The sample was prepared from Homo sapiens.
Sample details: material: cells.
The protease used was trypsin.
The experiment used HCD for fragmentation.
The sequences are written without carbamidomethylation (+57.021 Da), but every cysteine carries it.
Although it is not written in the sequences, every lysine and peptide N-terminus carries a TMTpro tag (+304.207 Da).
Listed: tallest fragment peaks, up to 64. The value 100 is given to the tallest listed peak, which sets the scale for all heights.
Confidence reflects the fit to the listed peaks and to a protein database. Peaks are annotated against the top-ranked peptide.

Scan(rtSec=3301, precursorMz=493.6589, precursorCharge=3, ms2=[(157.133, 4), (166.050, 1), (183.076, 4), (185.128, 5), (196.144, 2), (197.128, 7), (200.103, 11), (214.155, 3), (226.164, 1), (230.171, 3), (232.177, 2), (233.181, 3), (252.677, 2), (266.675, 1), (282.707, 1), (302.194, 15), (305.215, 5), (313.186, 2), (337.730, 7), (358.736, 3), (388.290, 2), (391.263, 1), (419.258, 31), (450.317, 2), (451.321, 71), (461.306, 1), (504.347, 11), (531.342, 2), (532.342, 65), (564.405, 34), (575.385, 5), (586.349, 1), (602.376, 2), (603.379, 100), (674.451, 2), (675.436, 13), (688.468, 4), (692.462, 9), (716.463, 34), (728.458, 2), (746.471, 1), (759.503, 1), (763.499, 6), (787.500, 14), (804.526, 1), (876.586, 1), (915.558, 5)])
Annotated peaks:
ion	m/z
y1	451.321
y1 2+	226.164
y2	564.405
y2 2+	282.707
y3	692.462
y4	763.499
y5	876.586
b1	461.306
b2	532.342
b2 2+	266.675
b3	603.379
b3 2+	302.194
b4	716.463
b4 2+	358.736
b5	787.500
b6	915.558
y3-H2O	674.451
y3-NH3	675.436
y4-NH3	746.471
b3-NH3	586.349
a2	504.347
a3	575.385
internal-AL-CO	157.133
internal-AL	185.128
internal-AQ	200.103
internal-LAQ	313.186
whole tag	305.215
Peptide matches:
* RAALAQLK - 60%
* RAALQALK - 15%
Neutral mass: 1477.955 Da